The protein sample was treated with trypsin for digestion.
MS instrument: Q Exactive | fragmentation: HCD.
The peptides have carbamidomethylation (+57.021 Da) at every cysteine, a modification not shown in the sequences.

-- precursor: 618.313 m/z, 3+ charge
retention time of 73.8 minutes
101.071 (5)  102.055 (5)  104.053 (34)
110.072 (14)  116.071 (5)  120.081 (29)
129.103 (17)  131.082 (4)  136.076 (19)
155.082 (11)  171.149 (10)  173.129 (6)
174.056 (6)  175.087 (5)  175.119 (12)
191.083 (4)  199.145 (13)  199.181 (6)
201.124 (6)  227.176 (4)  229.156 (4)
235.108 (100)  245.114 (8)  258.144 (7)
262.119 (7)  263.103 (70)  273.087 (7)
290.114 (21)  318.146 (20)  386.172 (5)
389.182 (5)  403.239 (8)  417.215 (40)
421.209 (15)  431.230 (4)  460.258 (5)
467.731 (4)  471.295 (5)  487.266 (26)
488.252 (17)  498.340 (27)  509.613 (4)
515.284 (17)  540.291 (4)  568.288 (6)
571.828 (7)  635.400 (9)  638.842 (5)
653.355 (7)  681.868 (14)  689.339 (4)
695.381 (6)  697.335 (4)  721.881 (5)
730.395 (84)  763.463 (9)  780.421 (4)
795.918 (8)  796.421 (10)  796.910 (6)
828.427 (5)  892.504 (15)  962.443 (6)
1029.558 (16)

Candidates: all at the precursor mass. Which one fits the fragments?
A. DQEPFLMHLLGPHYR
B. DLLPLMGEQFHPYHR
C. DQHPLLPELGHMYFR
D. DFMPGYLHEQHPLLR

D = DFMPGYLHEQHPLLR.

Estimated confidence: 0.99
Ions assigned:
175.119 → y1
498.340 → y4
635.400 → y5
763.463 → y6
892.504 → y7
1029.558 → y8
515.284 → y8^2
571.828 → y9^2
653.355 → y10^2
681.868 → y11^2
730.395 → y12^2
487.266 → y12^3
795.918 → y13^2
263.103 → b2
721.881 → y12-NH3^2
235.108 → a2
155.082 → int PG
199.181 → int LL-CO
227.176 → int LL
318.146 → int PGY
431.230 → int PGYL
568.288 → int PGYLH
697.335 → int PGYLHE
101.071 → immonium Q
102.055 → immonium E
104.053 → immonium M
110.072 → immonium H
120.081 → immonium F
136.076 → immonium Y
796.421 → y13^2 iso1